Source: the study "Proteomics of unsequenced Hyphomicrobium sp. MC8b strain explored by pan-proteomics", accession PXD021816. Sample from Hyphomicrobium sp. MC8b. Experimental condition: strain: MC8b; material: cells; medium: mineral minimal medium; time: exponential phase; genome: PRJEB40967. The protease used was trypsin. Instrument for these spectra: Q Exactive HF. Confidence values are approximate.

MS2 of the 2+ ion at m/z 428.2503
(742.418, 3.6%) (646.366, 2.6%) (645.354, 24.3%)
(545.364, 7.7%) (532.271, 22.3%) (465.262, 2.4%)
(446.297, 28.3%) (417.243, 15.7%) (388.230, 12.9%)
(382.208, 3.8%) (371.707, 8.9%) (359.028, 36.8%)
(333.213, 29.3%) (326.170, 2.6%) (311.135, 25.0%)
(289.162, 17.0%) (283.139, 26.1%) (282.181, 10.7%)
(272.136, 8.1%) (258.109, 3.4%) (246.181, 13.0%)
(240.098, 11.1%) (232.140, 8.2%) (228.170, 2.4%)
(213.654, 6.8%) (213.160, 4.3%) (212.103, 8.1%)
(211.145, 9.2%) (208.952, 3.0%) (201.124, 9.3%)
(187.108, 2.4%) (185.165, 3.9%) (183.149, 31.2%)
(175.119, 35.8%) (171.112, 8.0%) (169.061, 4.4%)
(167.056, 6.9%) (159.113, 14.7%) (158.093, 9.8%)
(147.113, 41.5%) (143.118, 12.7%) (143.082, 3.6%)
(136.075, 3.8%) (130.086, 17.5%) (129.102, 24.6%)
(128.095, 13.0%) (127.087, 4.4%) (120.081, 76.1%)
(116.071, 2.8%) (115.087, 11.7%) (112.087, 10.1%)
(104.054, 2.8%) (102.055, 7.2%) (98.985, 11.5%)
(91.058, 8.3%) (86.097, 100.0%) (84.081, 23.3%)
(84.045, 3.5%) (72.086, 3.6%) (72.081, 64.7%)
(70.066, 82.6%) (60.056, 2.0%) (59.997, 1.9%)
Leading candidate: [Gln->pyro-Glu]-QGAAVISVK, high, 99%
Formula: C38H66N10O12; Theoretical neutral mass: 854.4862 Da; Error: -0.1 ppm; Bond coverage: 7 of 8; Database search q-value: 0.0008; Neutral mass: 854.486 Da; Order taken from the database: Q1-G2
Fragment annotation: 147.113 y1; 246.181 y2; 333.213 y3; 446.297 y4; 545.364 y5; 169.061 b2; 240.098 b3; 311.135 b4; 129.102 y1-H2O; 130.086 y1-NH3; 228.170 y2-H2O; 84.045 a1; 212.103 a3; 283.139 a4; 72.081 immonium V; 84.081 immonium K-NH3; 86.097 immonium L/I